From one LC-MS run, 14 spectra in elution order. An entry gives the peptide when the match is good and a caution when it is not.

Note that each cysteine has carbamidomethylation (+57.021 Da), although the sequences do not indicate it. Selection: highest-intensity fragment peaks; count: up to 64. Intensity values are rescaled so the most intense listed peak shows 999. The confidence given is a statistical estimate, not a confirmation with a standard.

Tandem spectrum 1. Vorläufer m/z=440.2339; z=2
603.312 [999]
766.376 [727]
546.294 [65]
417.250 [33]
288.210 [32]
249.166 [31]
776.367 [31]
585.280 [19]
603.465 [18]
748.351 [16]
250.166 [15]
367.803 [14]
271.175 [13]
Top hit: LYGQ[Deamidated]ELR (confidence 0.99)
Modified residues: deamidation on Q4; Formula: C39H62N10O13; Error: +3.9 ppm; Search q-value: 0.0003; Measured neutral mass: 878.453 Da
Identified fragments: y(2)-17 271.18; y(3) 417.25; y(4) 546.29; y(5) 603.31; y(6)-18 748.35; y(6) 766.38

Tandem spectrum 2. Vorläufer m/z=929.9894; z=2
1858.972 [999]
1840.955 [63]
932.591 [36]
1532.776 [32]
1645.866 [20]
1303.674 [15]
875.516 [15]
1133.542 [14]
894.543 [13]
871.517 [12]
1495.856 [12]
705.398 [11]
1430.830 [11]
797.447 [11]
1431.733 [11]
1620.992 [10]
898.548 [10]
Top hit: VNITQGLNTNDSADLKR (confidence 0.90)
Modified residues: none; Formula: C76H131N25O29; Error: +5.3 ppm; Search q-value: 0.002; Measured neutral mass: 1857.964 Da
Identified fragments: y(12) 1303.67; y(13) 1431.73; y(14) 1532.78; y(15) 1645.87; precursor 1858.97

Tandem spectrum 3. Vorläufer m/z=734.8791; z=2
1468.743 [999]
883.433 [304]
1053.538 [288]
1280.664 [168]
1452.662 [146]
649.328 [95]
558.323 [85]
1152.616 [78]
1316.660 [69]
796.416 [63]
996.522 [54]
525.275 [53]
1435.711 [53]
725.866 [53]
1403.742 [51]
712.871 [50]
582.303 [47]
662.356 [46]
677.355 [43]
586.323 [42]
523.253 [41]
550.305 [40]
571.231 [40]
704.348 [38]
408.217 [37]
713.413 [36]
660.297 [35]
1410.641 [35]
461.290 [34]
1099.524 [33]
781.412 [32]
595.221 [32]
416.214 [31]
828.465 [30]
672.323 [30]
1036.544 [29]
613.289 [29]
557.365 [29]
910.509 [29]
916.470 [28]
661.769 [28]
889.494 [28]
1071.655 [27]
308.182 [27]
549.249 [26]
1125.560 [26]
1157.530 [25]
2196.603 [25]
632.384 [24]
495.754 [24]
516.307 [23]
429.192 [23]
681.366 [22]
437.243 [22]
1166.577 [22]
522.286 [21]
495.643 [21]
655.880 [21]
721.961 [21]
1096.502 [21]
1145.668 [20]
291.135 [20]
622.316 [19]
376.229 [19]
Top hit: TSQVGISFSTASQR (confidence 0.99)
Modified residues: none; Formula: C61H101N19O23; Error: +8.1 ppm; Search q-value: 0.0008; Measured neutral mass: 1467.744 Da
Identified fragments: b(4) 416.21; b(6) 586.32; y(6) 649.33; precursor-18^2 725.87; y(8) 883.43; y(9) 996.52; y(10) 1053.54; y(11) 1152.62; b(12) 1166.58; y(12) 1280.66; precursor 1468.74

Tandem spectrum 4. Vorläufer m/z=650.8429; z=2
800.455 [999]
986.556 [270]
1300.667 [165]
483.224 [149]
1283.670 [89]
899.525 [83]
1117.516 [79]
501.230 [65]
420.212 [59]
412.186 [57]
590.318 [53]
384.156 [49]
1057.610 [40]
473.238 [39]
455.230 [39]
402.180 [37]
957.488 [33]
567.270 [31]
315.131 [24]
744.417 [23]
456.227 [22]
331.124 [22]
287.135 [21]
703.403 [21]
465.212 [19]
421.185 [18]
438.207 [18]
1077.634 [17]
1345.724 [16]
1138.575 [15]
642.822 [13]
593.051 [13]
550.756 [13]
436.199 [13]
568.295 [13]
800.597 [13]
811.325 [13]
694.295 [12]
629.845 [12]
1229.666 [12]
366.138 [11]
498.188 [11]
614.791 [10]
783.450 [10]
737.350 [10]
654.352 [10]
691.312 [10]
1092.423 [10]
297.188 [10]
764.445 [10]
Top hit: AN[Deamidated]GASVPIGIDASK (confidence 0.85)
Modified residues: deamidation on N2; Formula: C55H93N15O21; Error: +3.2 ppm; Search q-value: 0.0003; Measured neutral mass: 1299.671 Da
Identified fragments: a(4) 287.14; b(4) 315.13; int(N[Deamidated]GAS) 331.12; b(5)-18 384.16; y(4) 420.21; a(6) 473.24; b(6)-18 483.22; b(6) 501.23; y(6) 590.32; y(7) 703.40; y(8) 800.46; y(9) 899.53; y(10) 986.56

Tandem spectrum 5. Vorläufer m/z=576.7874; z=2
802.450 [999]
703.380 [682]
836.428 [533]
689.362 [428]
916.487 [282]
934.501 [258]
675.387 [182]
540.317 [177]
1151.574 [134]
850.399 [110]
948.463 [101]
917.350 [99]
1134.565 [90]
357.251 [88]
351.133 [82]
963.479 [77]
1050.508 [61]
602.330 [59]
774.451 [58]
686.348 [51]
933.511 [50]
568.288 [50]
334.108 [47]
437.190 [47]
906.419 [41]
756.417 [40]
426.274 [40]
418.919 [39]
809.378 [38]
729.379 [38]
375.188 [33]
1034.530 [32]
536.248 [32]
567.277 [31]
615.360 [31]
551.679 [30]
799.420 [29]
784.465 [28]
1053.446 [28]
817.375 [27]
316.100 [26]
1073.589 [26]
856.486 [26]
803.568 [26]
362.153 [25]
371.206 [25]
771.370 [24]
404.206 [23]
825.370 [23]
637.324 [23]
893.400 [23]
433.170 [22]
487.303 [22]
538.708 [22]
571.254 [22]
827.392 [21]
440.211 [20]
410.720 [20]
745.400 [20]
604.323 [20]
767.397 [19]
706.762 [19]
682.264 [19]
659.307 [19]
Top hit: TDVFSDQLAR with an M+1 precursor (confidence 0.99)
Modified residues: none; Formula: C49H78N14O18; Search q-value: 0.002; Measured neutral mass: 1151.560 Da (M+1 peak)
Identified fragments: y(4) 487.30; precursor-18^2 567.28; y(5) 602.33; y(6) 689.36; y(7) 836.43; b(8) 906.42; y(9) 1050.51; precursor 1151.57

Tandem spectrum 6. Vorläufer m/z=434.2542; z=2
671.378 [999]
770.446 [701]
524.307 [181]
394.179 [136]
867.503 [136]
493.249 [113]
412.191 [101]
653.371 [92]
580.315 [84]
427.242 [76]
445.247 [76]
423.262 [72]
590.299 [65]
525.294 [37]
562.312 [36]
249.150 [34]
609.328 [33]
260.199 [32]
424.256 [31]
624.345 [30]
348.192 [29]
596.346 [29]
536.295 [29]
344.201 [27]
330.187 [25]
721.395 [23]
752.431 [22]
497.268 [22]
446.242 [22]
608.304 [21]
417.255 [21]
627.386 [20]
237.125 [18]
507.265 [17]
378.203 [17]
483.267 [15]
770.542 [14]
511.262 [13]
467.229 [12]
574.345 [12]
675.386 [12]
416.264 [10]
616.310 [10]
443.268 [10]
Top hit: PVFTYLK (confidence 0.99)
Modified residues: none; Formula: C44H66N8O10; Error: +4.2 ppm; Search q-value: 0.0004; Measured neutral mass: 866.494 Da
Identified fragments: y(2) 260.20; b(3) 344.20; int(VFT) 348.19; int(TYL) 378.20; int(FTY-18) 394.18; int(FTY) 412.19; y(3) 423.26; b(4)-18 427.24; b(4) 445.25; y(4) 524.31; a(5) 580.32; b(5)-18 590.30; b(5) 608.30; y(5)-18 653.37; y(5) 671.38; b(6) 721.40; y(6)-18 752.43; y(6) 770.45; precursor 867.50

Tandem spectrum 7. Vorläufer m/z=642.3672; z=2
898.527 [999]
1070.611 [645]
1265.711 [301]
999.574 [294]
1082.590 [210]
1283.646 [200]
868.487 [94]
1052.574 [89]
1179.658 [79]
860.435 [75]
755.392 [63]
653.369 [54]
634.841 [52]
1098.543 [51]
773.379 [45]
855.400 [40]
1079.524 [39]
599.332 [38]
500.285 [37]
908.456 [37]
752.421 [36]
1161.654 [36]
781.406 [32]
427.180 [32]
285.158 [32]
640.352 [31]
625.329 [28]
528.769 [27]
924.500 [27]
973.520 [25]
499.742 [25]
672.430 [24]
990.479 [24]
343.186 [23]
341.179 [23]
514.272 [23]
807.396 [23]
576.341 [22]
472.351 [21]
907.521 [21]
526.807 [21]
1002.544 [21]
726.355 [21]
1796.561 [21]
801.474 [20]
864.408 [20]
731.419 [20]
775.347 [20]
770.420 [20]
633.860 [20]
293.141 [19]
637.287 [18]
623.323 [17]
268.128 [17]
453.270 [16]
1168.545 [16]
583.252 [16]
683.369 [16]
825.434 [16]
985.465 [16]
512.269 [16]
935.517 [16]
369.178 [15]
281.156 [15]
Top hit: NVATPEEAILVK (confidence 0.99)
Modified residues: none; Formula: C57H98N14O19; Error: +5.1 ppm; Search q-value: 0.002; Measured neutral mass: 1282.720 Da
Identified fragments: b(3)-17 268.13; b(3) 285.16; b(4)-17 369.18; int(PEEA) 427.18; y(4) 472.35; y(10)-18^2 526.81; y(11)-18^2 576.34; y(6) 672.43; y(7) 801.47; y(8) 898.53; y(9) 999.57; y(10) 1070.61

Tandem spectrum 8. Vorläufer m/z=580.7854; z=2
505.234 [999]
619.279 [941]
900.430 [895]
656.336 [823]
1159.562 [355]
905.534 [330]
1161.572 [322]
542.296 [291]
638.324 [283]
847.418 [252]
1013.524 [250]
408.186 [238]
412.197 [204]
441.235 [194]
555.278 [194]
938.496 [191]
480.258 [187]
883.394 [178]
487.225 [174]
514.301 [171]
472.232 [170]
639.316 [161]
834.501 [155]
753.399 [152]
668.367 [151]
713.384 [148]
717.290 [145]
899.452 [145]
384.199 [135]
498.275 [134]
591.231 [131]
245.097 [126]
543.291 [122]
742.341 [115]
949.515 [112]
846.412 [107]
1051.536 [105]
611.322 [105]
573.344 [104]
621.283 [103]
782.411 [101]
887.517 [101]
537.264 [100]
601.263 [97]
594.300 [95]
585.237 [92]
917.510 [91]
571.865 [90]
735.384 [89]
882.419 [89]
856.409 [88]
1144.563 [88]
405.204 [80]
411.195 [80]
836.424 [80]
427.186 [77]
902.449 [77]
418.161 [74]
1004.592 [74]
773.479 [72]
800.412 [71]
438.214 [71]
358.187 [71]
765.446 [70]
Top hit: GTGVNINPM[Oxidation]LE (confidence 0.95)
Modified residues: oxidation on M9; Formula: C48H81N13O18S; Error: +1.7 ppm; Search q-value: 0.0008; Measured neutral mass: 1159.556 Da
Identified fragments: int(PM[Oxidation]) 245.10; y(3) 408.19; b(5)-18 411.20; y(4)-64 441.24; y(4)-18 487.23; y(4) 505.23; a(6) 514.30; b(6) 542.30; y(5)-64 555.28; y(5)-18 601.26; y(5) 619.28; b(7)-18 638.32; b(7)-17 639.32; b(7) 656.34; y(6)-64 668.37; b(8)-18 735.38; b(8) 753.40; y(7)-64 782.41; y(7) 846.41; b(9)-18 882.42; b(9)-17 883.39; b(9) 900.43; y(9)-64 938.50; b(10)-64 949.52; b(10) 1013.52

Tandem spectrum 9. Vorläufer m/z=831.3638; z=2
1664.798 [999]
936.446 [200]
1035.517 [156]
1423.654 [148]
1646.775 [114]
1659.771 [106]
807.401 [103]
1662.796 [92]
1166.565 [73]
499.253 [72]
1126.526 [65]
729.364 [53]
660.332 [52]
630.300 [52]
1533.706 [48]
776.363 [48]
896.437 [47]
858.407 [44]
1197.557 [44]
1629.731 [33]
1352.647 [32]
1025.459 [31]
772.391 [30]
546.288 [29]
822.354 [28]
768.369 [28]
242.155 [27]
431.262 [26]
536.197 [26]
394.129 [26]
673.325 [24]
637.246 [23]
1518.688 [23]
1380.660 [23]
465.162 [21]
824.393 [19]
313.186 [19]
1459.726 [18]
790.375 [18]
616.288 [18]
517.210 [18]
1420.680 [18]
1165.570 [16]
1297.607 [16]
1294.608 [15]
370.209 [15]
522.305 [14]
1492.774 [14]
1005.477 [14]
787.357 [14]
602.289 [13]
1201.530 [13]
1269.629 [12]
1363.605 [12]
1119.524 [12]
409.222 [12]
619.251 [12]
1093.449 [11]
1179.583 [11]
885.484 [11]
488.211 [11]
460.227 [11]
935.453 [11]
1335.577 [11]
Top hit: DDYAATQ[Deamidated]QDMLYAR (confidence 0.85)
Modified residues: deamidation on Q7; Formula: C70H104N18O27S; Error: +5.5 ppm; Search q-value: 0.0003; Measured neutral mass: 1660.713 Da
Identified fragments: b(3) 394.13; y(3) 409.22; b(4) 465.16; y(4) 522.31; b(5) 536.20; b(6) 637.25; y(6) 768.37; precursor-18^2 822.35; y(7) 896.44; y(8) 1025.46; y(9) 1126.53; y(10) 1197.56

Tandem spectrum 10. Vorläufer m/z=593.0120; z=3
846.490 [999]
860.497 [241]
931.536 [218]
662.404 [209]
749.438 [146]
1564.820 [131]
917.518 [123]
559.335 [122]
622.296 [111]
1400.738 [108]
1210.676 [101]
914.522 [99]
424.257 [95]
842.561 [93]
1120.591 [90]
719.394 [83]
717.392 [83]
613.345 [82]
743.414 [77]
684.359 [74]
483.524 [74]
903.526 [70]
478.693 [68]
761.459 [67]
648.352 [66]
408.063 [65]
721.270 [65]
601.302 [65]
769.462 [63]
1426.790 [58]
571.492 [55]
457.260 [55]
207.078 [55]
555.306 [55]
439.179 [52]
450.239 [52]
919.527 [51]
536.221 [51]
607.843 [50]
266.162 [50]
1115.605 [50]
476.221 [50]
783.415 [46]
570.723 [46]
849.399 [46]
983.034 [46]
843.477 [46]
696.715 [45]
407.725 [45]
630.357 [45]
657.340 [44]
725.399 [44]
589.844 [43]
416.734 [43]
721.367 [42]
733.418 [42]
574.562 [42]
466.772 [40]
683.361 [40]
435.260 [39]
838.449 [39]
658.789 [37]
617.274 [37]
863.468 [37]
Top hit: VLKW[Dioxidation]TTVAPSVLFQR (confidence 0.85)
Modified residues: dioxidation on W4; Formula: C83H133N21O22; Error: +11.7 ppm; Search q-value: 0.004; Measured neutral mass: 1776.014 Da
Identified fragments: y(3) 450.24; b(8)-18^2 457.26; b(4) 559.34; b(11)^2 607.84; y(5) 662.40; b(6)-18 743.41; y(6) 749.44; b(7)-17 843.48; y(7) 846.49; b(7) 860.50; b(8)-17 914.52; y(8) 917.52; b(8) 931.54; b(10) 1115.61; y(13) 1564.82

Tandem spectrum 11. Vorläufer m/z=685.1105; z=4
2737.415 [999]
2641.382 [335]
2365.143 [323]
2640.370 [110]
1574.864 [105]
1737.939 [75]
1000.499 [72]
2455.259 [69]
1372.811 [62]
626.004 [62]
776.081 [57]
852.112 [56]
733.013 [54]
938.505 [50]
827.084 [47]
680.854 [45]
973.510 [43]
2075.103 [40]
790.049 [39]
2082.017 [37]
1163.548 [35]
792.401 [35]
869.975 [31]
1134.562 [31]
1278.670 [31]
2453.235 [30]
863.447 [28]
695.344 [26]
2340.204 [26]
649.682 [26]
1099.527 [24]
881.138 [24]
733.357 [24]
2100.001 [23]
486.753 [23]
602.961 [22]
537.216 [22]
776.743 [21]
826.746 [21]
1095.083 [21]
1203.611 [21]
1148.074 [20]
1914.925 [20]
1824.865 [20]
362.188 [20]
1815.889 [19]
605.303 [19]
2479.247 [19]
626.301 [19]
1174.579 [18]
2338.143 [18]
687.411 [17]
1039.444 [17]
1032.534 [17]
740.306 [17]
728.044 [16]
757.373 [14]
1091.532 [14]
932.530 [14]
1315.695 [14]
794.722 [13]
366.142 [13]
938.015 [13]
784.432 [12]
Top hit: PSVEHLEAHYSDLNGRPFFPALIK (confidence 0.90)
Modified residues: none; Formula: C127H189N33O35; Error: +3.8 ppm; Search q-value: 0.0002; Protein match: Nucleoside diphosphate kinase (AM587_10009963, W2IY18); Position in protein: 42-65; Measured neutral mass: 2736.413 Da
Identified fragments: precursor-17^4 680.85; b(19)^3 733.01; b(7) 792.40; b(22)^3 826.75; b(22)^3 isotope 827.08; y(16)^2 938.02; y(17)^2 973.51; b(9) 1000.50; b(10) 1163.55; b(21)-17^2 1174.58; y(12) 1372.81; y(14) 1574.86; y(15) 1737.94; y(18) 2075.10; b(21) 2365.14; y(23) 2640.37; y(23) isotope 2641.38; precursor 2737.42

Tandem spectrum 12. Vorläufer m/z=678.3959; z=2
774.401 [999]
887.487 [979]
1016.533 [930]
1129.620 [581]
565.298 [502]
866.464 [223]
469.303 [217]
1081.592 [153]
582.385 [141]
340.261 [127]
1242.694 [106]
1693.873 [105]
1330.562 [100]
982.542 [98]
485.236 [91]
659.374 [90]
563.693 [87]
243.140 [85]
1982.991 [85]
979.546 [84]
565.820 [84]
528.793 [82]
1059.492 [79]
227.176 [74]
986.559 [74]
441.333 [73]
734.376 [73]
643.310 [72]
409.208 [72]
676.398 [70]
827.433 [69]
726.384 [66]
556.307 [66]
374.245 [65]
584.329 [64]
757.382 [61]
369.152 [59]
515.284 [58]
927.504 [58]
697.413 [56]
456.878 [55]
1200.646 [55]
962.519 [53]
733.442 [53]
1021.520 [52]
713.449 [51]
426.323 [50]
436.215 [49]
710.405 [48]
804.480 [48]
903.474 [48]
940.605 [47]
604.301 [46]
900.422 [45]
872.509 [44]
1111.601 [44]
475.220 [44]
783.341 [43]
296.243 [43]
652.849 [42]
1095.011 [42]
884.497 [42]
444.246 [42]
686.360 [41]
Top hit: LILELN[Deamidated]GEVVQK (confidence 0.99)
Modified residues: deamidation on N6; Formula: C61H106N14O20; Error: +4.8 ppm; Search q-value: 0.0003; Protein match: NADH dehydrogenase subunit 7 (nad7, A0A222AK51); Position in protein: 26-37; Measured neutral mass: 1354.777 Da
Identified fragments: b(2) 227.18; b(3) 340.26; y(3) 374.25; y(8)^2 444.25; b(4) 469.30; y(10)-18^2 556.31; b(5) 582.39; y(6) 659.37; b(6) 697.41; y(7)-17 757.38; y(7) 774.40; b(8)-17 866.46; y(8) 887.49; b(9) 982.54; y(9) 1016.53; y(10)-18 1111.60; y(10) 1129.62; y(11) 1242.69

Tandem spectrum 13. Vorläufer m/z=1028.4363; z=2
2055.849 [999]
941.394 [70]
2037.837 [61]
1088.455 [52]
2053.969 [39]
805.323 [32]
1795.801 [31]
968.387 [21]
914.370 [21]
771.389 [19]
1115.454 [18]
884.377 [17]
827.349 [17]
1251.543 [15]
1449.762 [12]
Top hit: LDWM[Oxidation]NEYFGGN[Deamidated]GETSYR (confidence 0.65); or LDW[Oxidation]MNEYFGGN[Deamidated]GETSYR (confidence 0.15)
Measured neutral mass: 2054.858 Da
Identified fragments (first sequence): b(6) 805.32; y(7) 827.35; y(8) 884.38; y(15)^2 914.37; y(9) 941.39; b(7) 968.39; y(10) 1088.46; b(8) 1115.45; y(11) 1251.54; precursor 2055.85

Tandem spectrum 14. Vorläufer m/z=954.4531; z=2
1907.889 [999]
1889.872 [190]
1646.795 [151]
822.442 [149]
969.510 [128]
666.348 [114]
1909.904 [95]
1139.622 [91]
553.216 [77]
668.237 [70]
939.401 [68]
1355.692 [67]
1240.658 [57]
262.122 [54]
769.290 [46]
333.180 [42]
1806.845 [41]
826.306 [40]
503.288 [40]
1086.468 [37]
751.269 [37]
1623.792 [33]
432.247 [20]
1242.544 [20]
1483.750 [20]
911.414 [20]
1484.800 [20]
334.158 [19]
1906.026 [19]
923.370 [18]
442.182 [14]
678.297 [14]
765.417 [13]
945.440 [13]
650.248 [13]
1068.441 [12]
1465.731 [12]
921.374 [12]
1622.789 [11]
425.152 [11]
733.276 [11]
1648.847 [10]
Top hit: TCYQDTGLFGVYAVADK (confidence 0.99)
Modified residues: only the fixed ones; Formula: C85H126N20O28S; Error: +7.6 ppm; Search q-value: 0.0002; Measured neutral mass: 1906.892 Da
Identified fragments: y(3) 333.18; b(3) 425.15; y(4) 432.25; y(5) 503.29; b(4) 553.22; y(6) 666.35; b(5) 668.24; b(6)-18 751.27; y(7) 765.42; b(6) 769.29; y(8) 822.44; b(7) 826.31; b(8)-18 921.37; b(8) 939.40; precursor-18^2 945.44; y(9) 969.51; b(9)-18 1068.44; b(9) 1086.47; y(11) 1139.62; y(12) 1240.66; b(11) 1242.54; y(13) 1355.69; y(14)-18 1465.73; y(14) 1483.75; y(15) 1646.80; y(16) 1806.85; precursor 1907.89

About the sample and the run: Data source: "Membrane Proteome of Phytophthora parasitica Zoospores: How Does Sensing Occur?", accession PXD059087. The material is from Phytophthora nicotianae. Flagella and cell bodies separated, membrane proteins enriched (Mem-PER kit), SDS-PAGE gel bands trypsin-digested, C18 desalted; nanoElute C18 Aurora column, timsTOF Pro, positive DDA-PASEF, PEAKS label-free quantification. Experimental condition: material: zoospore flagella membrane fraction; time: zoospore stage; medium: V8 liquid medium, then 2% water agar for 7 days, zoospores released in water; extract: membrane-enriched (Mem-PER), SDS-PAGE gel band in-gel tryptic digest. Digest: trypsin. The instrument in this experiment was timsTOF Pro.